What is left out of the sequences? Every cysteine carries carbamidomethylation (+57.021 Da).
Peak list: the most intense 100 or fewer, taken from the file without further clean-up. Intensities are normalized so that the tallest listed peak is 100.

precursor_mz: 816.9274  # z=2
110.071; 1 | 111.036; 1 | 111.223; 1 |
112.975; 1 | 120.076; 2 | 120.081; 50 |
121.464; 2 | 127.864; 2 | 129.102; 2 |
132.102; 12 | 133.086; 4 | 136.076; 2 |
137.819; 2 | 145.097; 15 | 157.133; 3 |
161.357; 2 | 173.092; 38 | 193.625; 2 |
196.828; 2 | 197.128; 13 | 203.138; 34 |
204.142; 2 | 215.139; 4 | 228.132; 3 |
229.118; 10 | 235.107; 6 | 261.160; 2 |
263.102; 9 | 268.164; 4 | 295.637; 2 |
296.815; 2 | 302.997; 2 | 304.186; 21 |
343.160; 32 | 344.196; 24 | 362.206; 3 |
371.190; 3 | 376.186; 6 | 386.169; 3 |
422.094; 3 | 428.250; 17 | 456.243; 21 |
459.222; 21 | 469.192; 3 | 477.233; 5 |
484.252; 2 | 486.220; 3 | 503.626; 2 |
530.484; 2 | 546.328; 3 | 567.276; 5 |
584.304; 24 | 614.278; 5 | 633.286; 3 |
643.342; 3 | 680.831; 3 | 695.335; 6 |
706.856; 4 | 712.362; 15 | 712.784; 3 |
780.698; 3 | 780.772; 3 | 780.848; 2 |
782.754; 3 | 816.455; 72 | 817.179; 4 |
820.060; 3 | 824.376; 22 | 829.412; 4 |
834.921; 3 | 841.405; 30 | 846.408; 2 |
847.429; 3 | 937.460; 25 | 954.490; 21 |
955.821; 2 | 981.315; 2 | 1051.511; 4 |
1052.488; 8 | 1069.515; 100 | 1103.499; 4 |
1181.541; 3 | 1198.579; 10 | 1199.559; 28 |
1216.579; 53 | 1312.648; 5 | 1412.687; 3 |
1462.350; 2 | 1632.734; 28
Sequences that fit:
  LDNLQQEIDFLTAL, probability 99%
Calculated mass: 1631.8407 Da
Explained intensity: 75%
Bond coverage: 12 of 13
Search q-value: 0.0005
Source protein: Keratin, type II cytoskeletal 1 (KRT1, P04264)
Species: Homo sapiens
Neutral mass: 1631.840 Da
Specificity: one end was not made by the enzyme
Ions assigned:
- 132.102: y(1)
- 203.138: y(2)
- 304.186: y(3)
- 229.118: b(2)
- 343.160: b(3)
- 456.243: b(4)
- 584.304: b(5)
- 712.362: b(6)
- 841.405: b(7)
- 954.490: b(8)
- 1069.515: b(9)
- 1216.579: b(10)
- 546.328: y(5)-H2O
- 567.276: b(5)-NH3
- 695.335: b(6)-NH3
- 824.376: b(7)-NH3
- 937.460: b(8)-NH3
- 1051.511: b(9)-H2O
- 1052.488: b(9)-NH3
- 1198.579: b(10)-H2O
- 1199.559: b(10)-NH3
- 1312.648: b(11)-NH3
- 1412.687: b(12)-H2O
- 428.250: a(4)
- 145.097: int TA-CO
- 173.092: int TA
- 197.128: int LT-H2O
- 215.139: int LT
- 228.132: int NL
- 235.107: int DF-CO
- 261.160: int FL
- 263.102: int DF
- 344.196: int FLT-H2O
- 362.206: int FLT
- 371.190: int QEI
- 376.186: int IDF
- 386.169: int QQE
- 477.233: int DFLT
- 484.252: int NLQQ
- 486.220: int QEID
- 120.081: Imm-F
- 204.142: y(2) 13C

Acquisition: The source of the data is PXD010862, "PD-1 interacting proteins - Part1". The sample is from Mus musculus. Protein digestion was performed with trypsin. Measurements were performed with Orbitrap Fusion Lumos as the instrument. The peak lists were processed by MaxQuant, which moves fragments of known charge to their 1+ m/z.